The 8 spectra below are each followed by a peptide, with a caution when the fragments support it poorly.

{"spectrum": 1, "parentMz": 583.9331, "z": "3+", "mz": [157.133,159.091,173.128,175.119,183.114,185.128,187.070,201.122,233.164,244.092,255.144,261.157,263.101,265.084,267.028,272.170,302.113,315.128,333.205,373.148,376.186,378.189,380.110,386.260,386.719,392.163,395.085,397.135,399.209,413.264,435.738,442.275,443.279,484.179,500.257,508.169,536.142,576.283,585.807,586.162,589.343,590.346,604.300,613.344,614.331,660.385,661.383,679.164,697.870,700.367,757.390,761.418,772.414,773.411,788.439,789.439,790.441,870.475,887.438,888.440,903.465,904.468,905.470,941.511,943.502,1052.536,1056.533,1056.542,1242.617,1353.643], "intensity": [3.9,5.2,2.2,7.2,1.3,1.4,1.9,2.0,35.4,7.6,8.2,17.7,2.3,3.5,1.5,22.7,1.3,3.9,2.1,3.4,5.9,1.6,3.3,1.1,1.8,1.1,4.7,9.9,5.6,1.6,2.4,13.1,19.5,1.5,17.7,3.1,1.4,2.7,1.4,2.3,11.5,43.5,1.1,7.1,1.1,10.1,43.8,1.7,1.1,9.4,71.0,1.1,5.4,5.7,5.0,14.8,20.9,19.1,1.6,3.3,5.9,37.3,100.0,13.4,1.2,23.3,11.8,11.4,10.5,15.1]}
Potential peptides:
1. IC[Trioxidation]DQWDALGSLTHSR | 90%
Fragment ions:
y(1) 175.12
y(3) 399.21
y(4) 500.26
y(5) 613.34
y(6) 700.37
y(7) 757.39
y(8) 870.48
y(8)(2+) 435.74
y(9) 941.51
y(10) 1056.54
y(11) 1242.62
b(2) 265.08
b(3) 380.11
b(4) 508.17
y(12)-17 1353.64
internal WDA 373.15
internal C[Trioxidation]DQ 395.09
imm(W) 159.09

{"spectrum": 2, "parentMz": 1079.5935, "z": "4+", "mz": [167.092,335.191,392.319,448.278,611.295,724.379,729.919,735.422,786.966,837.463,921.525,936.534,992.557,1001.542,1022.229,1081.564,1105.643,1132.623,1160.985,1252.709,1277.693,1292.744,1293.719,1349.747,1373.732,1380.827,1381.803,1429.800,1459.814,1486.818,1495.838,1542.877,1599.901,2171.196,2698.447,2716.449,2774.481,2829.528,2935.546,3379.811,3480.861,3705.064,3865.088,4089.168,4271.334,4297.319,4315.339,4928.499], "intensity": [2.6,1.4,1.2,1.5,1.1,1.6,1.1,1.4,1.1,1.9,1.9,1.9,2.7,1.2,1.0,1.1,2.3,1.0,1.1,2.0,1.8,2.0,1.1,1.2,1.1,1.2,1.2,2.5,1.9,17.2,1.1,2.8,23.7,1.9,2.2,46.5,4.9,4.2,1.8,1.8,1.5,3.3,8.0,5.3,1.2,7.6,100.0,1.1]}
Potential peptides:
1. LLSHC[Carbamidomethyl]LLVTLAAH[Carbamidomethyl]LPAEFTPAVHASLDKFLASVSTVLTSK | 35%
2. anything else | 65%
Fragment ions:
y(3) 335.19
y(4) 448.28
y(7) 735.42
y(9) 921.53
y(10) 992.56
y(11) 1105.64
y(12) 1252.71
y(14) 1495.84
y(21) 2171.20
y(26) 2716.45
y(27) 2829.53
y(32) 3379.81
y(35) 3705.06
y(36) 3865.09
y(38) 4089.17
b(5) 611.30
b(6) 724.38
b(7) 837.46
b(8) 936.53
b(12) 1292.74
b(13) 1486.82
b(14) 1599.90
b(27) 2935.55
y(26)-18 2698.45
prec 4315.34

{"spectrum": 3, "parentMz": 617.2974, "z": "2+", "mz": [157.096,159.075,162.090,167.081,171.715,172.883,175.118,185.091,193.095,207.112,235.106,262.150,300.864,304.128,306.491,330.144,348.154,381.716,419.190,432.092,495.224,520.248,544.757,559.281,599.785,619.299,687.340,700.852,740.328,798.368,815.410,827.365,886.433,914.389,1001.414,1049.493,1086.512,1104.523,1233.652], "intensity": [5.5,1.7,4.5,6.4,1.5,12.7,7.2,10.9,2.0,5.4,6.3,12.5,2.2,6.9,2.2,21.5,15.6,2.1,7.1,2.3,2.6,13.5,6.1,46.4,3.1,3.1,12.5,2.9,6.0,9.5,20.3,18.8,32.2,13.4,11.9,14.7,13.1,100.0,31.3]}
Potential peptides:
1. [Delta:H(2)C(2)]-ASYAQQPAESR | 85%
2. anything else | 15%
Fragment ions:
y(1) 175.12
y(2) 262.15
y(5) 559.28
y(6) 687.34
y(8) 886.43
y(9) 1049.49
b(2) 185.09
b(3) 348.15
b(4) 419.19
y(7)-17 798.37
b(2)-18 167.08
b(3)-18 330.14
a(2) 157.10
internal YA-28 207.11
internal YA 235.11

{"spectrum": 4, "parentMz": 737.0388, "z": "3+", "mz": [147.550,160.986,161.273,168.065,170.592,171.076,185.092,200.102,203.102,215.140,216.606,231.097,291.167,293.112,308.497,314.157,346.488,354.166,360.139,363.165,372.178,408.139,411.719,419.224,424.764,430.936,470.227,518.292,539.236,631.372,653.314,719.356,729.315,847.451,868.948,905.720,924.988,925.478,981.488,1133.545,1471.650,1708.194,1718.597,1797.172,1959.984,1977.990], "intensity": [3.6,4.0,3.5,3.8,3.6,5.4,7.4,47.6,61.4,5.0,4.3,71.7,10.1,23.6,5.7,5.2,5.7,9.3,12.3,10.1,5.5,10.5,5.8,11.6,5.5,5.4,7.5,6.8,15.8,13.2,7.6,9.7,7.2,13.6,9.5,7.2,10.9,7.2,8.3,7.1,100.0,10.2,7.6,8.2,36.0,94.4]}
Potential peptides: unidentified

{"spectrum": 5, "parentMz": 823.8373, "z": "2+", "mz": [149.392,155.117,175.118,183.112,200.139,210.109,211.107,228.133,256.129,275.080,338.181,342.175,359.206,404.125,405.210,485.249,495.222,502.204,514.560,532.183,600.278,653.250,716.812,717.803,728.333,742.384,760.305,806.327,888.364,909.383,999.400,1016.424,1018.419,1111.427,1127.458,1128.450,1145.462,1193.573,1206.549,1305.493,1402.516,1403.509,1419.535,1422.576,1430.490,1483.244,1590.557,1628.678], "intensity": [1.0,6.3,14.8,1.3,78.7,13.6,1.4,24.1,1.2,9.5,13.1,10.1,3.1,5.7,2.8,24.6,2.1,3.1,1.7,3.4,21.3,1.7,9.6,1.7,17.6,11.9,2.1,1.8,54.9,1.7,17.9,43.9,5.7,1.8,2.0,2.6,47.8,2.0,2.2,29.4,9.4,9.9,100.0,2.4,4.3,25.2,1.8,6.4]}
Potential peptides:
1. [Carbamidomethyl]-GLNC[Carbamidomethyl]EQC[Carbamidomethyl]QDFYR | 65%
2. anything else | 35%
Fragment ions:
y(1) 175.12
y(2) 338.18
y(3) 485.25
y(4) 600.28
y(5) 728.33
y(6) 888.36
y(7) 1016.42
y(8) 1145.46
y(9) 1305.49
y(9)(2+) 653.25
y(10) 1419.54
b(2) 228.13
b(3) 342.18
b(4) 502.20
y(7)-17 999.40
y(8)-18 1127.46
y(10)-17 1402.52
a(2) 200.14
internal NC[Carbamidomethyl] 275.08
internal NC[Carbamidomethyl]E 404.13
internal NC[Carbamidomethyl]EQ 532.18
y(10)-17 isotope 1403.51

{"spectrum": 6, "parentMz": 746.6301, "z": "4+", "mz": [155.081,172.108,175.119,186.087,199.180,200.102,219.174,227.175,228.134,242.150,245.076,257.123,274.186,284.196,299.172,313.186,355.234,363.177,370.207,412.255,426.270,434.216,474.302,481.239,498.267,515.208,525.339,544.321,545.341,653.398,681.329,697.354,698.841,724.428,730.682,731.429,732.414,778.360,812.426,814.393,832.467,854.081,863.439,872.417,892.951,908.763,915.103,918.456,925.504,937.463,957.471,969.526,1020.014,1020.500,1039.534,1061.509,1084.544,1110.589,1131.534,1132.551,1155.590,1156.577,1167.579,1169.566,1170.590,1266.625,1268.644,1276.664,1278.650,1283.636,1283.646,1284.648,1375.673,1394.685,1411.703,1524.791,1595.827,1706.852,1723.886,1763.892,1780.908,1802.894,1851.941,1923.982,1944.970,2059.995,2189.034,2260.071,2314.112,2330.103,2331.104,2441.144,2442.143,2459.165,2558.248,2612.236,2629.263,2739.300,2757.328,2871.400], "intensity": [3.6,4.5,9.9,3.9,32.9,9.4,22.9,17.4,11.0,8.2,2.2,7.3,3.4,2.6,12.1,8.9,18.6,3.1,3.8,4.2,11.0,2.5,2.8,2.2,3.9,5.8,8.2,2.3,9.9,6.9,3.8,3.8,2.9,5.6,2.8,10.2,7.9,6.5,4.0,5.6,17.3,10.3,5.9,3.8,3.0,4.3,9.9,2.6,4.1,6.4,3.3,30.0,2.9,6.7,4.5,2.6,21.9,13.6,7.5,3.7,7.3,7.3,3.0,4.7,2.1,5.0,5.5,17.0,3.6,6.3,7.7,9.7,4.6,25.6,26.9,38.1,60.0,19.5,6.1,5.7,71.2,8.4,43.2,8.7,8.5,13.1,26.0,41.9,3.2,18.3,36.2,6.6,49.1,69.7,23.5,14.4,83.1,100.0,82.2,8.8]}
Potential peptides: not identified

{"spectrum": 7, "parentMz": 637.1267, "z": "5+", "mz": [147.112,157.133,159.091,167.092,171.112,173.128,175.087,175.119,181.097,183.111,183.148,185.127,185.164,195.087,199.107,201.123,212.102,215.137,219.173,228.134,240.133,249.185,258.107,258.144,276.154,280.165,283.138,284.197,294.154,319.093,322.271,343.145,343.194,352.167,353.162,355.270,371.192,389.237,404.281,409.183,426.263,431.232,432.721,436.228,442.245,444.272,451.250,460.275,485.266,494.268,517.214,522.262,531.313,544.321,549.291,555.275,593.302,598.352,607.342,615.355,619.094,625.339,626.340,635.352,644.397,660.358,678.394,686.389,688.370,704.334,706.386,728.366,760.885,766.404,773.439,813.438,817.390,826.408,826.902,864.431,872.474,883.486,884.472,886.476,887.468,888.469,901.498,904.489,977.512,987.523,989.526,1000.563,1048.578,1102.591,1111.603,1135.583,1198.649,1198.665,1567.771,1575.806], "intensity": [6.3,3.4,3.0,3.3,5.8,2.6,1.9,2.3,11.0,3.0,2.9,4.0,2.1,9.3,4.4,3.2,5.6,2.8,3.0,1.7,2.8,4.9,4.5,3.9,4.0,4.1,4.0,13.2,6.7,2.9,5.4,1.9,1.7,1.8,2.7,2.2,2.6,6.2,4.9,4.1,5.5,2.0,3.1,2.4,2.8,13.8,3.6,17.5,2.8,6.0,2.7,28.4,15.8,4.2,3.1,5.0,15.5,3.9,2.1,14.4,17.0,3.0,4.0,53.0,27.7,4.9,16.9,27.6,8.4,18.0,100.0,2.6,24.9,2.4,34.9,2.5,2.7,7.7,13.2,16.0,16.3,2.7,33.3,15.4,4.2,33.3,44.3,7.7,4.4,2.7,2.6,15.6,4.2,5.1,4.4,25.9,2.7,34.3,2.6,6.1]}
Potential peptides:
1. KVADALTNAVAHVDDMPNALSALSDLHAH[Carbamidomethyl]K | 20%
2. KVADALTNAVAHVDDMPNALSALSDLH[Carbamidomethyl]AHK | 20%
3. anything else | 60%
The fragments leave the site open.
Fragment ions (best match):
y(1) 147.11
y(4) 549.29
y(7) 864.43
y(7)(2+) 432.72
y(8) 977.51
y(10) 1135.58
y(12)(2+) 660.36
b(5) 485.27
b(6) 598.35
b(8) 813.44
b(9) 884.47
b(15)(2+) 760.89
b(16)(2+) 826.41
b(4)-17(2+) 199.11
b(16)-18(2+) 817.39
b(16)(2+) isotope 826.90

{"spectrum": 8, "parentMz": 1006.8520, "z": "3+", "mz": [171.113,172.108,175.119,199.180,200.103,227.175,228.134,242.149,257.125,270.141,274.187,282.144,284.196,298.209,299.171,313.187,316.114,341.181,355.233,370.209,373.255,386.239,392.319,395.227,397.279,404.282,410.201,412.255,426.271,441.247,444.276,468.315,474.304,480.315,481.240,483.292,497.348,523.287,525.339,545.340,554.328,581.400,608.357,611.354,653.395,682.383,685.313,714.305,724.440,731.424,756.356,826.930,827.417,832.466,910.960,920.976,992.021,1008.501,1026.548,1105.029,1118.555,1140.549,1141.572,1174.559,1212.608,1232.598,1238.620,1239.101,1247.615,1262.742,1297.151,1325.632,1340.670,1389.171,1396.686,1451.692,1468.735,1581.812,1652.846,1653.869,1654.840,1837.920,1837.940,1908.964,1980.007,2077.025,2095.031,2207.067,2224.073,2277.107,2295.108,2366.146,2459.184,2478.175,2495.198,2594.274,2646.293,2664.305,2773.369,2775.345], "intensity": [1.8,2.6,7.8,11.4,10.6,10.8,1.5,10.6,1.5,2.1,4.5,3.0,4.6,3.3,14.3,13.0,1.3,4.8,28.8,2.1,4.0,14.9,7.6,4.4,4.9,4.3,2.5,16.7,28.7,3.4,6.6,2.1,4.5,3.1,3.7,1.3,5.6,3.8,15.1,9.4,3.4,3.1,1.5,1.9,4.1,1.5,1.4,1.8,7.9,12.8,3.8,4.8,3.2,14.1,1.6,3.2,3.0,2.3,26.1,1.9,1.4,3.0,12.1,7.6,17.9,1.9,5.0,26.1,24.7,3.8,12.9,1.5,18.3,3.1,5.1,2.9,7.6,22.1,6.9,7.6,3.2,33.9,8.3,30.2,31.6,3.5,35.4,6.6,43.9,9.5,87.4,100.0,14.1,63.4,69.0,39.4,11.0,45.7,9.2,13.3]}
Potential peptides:
1. ILQAVQAAEDAAGQALQQADH[Carbamidomethyl]TWATVVR | 90%
Fragment ions:
y(1) 175.12
y(2) 274.19
y(3) 373.26
y(4) 474.30
y(5) 545.34
y(6) 731.42
y(7) 832.47
y(8) 1026.55
y(9) 1141.57
y(10) 1212.61
y(11) 1340.67
y(12) 1468.74
y(13) 1581.81
y(14) 1652.85
y(14)(2+) 826.93
y(16) 1837.94
y(17) 1908.96
y(18) 1980.01
y(19) 2095.03
y(20) 2224.07
y(21) 2295.11
y(22) 2366.15
y(23)(2+) 1247.62
y(24)(2+) 1297.15
y(25) 2664.31
y(26)(2+) 1396.69
b(2) 227.18
b(3) 355.23
b(4) 426.27
b(5) 525.34
b(6) 653.40
b(7) 724.44
b(25) 2646.29
y(12)-17 1451.69
y(16)-17(2+) 910.96
y(19)-18 2077.03
y(20)-17 2207.07
y(21)-18 2277.11
y(22)-18(2+) 1174.56
y(23)-17(2+) 1239.10
y(26)-17 2775.35
a(2) 199.18
a(5) 497.35
internal AV 171.11
internal QA-28 172.11
internal QA 200.10
internal VQ 228.13
internal LQ 242.15
internal QQ 257.13
internal QAV 299.17
internal LQA 313.19
internal AED 316.11
internal LQQ 370.21
internal LQAV 412.26
internal QALQ 441.25

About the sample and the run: Taxon: Homo sapiens. Digestion protease: trypsin. Acquisition was done on Q Exactive.